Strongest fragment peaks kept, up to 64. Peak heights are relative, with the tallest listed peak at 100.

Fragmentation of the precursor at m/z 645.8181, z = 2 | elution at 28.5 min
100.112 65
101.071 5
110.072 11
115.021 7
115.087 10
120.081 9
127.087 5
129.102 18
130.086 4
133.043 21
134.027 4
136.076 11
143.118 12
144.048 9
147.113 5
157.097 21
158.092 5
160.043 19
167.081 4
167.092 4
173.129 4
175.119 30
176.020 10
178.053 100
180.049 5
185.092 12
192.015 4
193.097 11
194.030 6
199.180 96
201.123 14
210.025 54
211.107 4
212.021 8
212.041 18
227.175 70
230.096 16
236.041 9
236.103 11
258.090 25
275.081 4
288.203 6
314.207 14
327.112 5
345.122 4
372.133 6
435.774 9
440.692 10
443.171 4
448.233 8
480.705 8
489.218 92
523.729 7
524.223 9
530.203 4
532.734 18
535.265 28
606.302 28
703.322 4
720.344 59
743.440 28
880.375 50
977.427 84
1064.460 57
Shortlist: {"LLSPC[Carbamidomethyl]NASC[Carbamidomethyl]IR": 0.99}
PTMs: carbamidomethylation on C5 and carbamidomethylation on C9
Calculated mass: 1289.6220 Da
Precursor mass error: -0.3 ppm
Matched intensity: 64%
Bond coverage: 9 of 10
Precursor neutral mass: 1289.622 Da
Peak annotations:
100.112 65 unassigned
101.071 5 unassigned
110.072 11 unassigned
115.021 7 unassigned
115.087 10 unassigned
120.081 9 unassigned
127.087 5 unassigned
129.102 18 unassigned
130.086 4 unassigned
133.043 21 C(cam) immonium
134.027 4 unassigned
136.076 11 unassigned
143.118 12 unassigned
144.048 9 unassigned
147.113 5 unassigned
157.097 21 int SP-CO
158.092 5 y1-NH3
160.043 19 unassigned
167.081 4 int SP-H2O
167.092 4 unassigned
173.129 4 int LS-CO
175.119 30 y1
176.020 10 unassigned
178.053 100 unassigned
180.049 5 unassigned
185.092 12 int SP
192.015 4 unassigned
193.097 11 unassigned
194.030 6 unassigned
199.180 96 a2
201.123 14 int LS
210.025 54 unassigned
211.107 4 unassigned
212.021 8 unassigned
212.041 18 unassigned
227.175 70 b2
230.096 16 int PC[Carbamidomethyl]-CO
236.041 9 unassigned
236.103 11 unassigned
258.090 25 int PC[Carbamidomethyl]
275.081 4 int C[Carbamidomethyl]N
288.203 6 y2
314.207 14 b3
327.112 5 int SPC[Carbamidomethyl]-H2O
345.122 4 int SPC[Carbamidomethyl]
372.133 6 int PC[Carbamidomethyl]N
435.774 9 unassigned
440.692 10 y7^2
443.171 4 int PC[Carbamidomethyl]NA
448.233 8 y3
480.705 8 y8-NH3^2
489.218 92 y8^2
523.729 7 y9-H2O^2
524.223 9 y9-NH3^2
530.203 4 int PC[Carbamidomethyl]NAS
532.734 18 y9^2
535.265 28 y4
606.302 28 y5
703.322 4 y6-NH3
720.344 59 y6
743.440 28 unassigned
880.375 50 y7
977.427 84 y8
1064.460 57 y9

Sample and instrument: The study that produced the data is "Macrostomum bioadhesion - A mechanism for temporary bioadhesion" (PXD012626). Sample origin: Macrostomum lignano. Sample conditions: strain: DV1; material: adhesive footprints. Digestion enzyme: trypsin. Peptides were fragmented with HCD and the spectra were recorded on Q Exactive.